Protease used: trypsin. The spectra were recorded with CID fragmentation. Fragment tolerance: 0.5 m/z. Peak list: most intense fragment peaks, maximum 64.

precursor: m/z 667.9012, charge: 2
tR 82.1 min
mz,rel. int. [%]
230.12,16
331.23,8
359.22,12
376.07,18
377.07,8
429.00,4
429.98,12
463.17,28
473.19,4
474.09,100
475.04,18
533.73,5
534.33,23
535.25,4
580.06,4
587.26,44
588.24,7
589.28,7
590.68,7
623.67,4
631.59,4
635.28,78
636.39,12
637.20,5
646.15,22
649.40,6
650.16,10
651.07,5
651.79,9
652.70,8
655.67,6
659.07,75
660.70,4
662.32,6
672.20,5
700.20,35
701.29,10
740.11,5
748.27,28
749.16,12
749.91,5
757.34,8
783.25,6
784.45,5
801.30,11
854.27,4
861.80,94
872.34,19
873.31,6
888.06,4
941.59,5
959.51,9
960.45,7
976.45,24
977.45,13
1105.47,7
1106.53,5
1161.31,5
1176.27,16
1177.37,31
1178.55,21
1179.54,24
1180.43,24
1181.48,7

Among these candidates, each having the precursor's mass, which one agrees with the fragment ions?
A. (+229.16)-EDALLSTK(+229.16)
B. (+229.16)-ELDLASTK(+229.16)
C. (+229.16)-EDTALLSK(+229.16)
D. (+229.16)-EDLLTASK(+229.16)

Candidate D, (+229.16)-EDLLTASK(+229.16). Totals of matched b and y ions: 6 for A, 8 for B, 9 for C and 14 for D.

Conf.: 99%
Annotation: 376.07 = y_1, 463.17 = y_2, 534.33 = y_3, 635.28 = y_4, 748.27 = y_5, 861.80 = y_6, 976.45 = y_7, 474.09 = b_2, 587.26 = b_3, 700.20 = b_4, 801.30 = b_5, 872.34 = b_6, 783.25 = b_5-H2O, 854.27 = b_6-H2O, 331.23 = a_1, 672.20 = a_4, 359.22 = b_1 or y_1-NH3, 959.51 = b_7 or y_7-NH3, 659.07 = prec-H2O 2+, 475.04 = b_2 isotope, 535.25 = y_3 isotope, 588.24 = b_3 isotope, 636.39 = y_4 isotope, 701.29 = b_4 isotope, 749.16 = y_5 isotope, 873.31 = b_6 isotope, 977.45 = y_7 isotope